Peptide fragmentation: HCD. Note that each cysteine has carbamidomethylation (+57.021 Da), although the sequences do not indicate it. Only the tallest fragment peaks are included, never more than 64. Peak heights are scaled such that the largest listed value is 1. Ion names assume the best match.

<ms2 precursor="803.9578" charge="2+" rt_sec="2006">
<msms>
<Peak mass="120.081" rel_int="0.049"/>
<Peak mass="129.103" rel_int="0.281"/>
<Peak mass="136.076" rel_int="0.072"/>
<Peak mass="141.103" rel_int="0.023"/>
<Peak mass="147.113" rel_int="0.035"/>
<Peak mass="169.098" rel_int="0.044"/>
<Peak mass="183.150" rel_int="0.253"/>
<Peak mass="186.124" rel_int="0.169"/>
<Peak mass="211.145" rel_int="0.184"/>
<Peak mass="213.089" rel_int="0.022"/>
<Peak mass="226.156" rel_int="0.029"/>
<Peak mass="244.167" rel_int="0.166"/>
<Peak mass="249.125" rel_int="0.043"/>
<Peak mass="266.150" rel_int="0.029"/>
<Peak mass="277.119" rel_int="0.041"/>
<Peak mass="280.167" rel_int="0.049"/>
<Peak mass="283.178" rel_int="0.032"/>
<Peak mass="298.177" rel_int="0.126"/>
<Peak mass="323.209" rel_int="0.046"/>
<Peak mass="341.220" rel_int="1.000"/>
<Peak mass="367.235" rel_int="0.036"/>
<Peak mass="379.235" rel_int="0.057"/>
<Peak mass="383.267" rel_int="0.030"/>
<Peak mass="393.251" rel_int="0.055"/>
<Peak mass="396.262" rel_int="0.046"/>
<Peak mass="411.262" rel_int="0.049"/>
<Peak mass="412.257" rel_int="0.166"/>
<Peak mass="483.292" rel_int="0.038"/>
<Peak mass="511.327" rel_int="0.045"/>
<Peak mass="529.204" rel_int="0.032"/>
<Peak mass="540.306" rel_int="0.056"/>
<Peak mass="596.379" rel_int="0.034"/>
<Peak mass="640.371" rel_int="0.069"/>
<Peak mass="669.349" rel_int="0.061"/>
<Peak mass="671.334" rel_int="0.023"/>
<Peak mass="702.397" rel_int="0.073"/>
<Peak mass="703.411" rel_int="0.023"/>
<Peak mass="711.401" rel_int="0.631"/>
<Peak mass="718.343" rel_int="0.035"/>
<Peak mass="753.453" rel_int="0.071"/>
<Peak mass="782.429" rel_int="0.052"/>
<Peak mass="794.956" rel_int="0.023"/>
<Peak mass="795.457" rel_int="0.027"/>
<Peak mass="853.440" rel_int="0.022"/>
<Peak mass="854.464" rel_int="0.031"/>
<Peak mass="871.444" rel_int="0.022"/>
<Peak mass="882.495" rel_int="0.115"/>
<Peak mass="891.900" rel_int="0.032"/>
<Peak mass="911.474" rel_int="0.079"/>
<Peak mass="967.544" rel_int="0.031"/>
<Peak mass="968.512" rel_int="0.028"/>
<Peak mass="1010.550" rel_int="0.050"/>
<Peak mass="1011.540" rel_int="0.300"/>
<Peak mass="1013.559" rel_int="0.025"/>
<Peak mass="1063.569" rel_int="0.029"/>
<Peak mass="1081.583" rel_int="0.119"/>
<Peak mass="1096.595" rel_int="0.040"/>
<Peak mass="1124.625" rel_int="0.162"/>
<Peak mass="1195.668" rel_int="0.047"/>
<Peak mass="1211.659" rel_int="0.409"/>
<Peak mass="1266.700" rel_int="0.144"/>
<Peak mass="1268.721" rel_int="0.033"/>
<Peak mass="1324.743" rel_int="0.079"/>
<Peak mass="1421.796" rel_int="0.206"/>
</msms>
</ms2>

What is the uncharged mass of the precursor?
Subtract 1.00728 from the m/z and multiply the result by 2: 1605.901 Da.

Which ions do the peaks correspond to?
y1 (147.113), y2 (244.167), y3 (341.220), y4 (412.257), y5 (511.327), y6 (640.371), y7 (753.453), y8 (882.495), y9 (1011.540), y10 (1124.625), y11 (1211.659), y12 (1324.743), y13 (1421.796), y13^2 (711.401), b2 (186.124), b3 (283.178), b4 (396.262), b5 (483.292), b6 (596.379), b8 (854.464), b9 (967.544), b10 (1096.595), b11 (1195.668), b12 (1266.700), y1-18 (129.103), y2-18 (226.156), y3-18 (323.209), y13-18^2 (702.397), b2-17 (169.098), b3-17 (266.150), b4-17 (379.235), precursor-18^2 (794.956), PL-28 internal (183.150), PL internal (211.145), PLS-18 internal (280.167), PLS internal (298.177), PLSI internal (411.262), PLSIE internal (540.306), PLSIEE internal (669.349), precursor-18^2 isotope (795.457)

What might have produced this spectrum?
GKPLSIEEIEVAPPK (confidence 99%)

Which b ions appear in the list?
b2, b3, b4, b5, b6, b8, b9, b10, b11 and b12.

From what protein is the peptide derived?
Alcohol dehydrogenase class-3 (ADH5, P11766), residues 17 to 31.

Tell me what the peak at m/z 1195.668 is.
Assignment for m/z 1195.668: b11, i.e. the first 11 residues (GKPLSIEEIEV), charge 1+.

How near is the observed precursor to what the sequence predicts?
Calculated m/z: 803.9562; error: +2.0 ppm.